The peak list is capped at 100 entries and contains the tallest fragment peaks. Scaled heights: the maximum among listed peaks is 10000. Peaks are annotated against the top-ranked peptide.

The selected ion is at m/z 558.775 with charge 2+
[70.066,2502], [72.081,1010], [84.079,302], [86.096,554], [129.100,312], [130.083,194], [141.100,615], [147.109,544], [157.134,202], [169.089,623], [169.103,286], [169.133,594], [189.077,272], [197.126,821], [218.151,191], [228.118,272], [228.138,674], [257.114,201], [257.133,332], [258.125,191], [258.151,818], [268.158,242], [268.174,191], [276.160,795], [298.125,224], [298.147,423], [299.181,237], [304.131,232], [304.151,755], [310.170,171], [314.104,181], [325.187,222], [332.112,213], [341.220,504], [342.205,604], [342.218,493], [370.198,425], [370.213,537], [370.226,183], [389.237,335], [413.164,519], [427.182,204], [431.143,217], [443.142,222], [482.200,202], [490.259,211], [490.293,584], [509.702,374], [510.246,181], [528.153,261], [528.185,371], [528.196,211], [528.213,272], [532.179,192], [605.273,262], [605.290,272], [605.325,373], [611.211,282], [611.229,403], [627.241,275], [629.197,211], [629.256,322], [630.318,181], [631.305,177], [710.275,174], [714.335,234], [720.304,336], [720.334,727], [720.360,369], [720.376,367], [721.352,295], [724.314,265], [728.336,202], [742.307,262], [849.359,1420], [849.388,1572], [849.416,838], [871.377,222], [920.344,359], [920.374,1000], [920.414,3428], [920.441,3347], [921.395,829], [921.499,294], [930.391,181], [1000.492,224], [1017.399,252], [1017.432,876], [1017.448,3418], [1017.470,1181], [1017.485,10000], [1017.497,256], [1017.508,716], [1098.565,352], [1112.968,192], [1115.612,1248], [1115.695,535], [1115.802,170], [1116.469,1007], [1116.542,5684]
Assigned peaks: P immonium at 70.066; V immonium at 72.081; K-NH3 immonium at 84.079; L/I immonium at 86.096; y1-H2O at 129.100; y1-NH3 at 130.083; y1 at 147.109; a2 at 169.133; b2 at 197.126; y2-H2O at 258.151; b3 at 268.158; y2 at 276.160; internal DDT at 332.112; y3 at 389.237; internal PAED at 413.164; internal AEDD at 431.143; y4 at 490.293; internal PAEDD at 528.185; y5 at 605.325; b6 at 627.241; b7-H2O at 710.275; y6 at 720.334; b7 at 728.336; y7 at 849.388; y8 at 920.414; y9 at 1017.470; parent at 1116.542
Rank 1: VPAEDDTIEK (0.99)
Mods: none
Chemical formula: C47H77N11O20
Theoretical neutral mass: 1115.5346 Da
Share of listed intensity explained: 36%
Bonds covered: 9 of 9
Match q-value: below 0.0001
Protein: Na+ dependent nucleoside transporter domain protein (Lreu_0101, A5VHP9)
Protein positions: 218-227
Organism: Limosilactobacillus reuteri

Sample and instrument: The sample: organism: Lactobacillus reuteri; strain: ATCC 23272; material: cell pellet; time: 60 h growth; medium: MRS broth, anaerobic. The sample was digested using trypsin. Data were collected on TripleTOF 5600.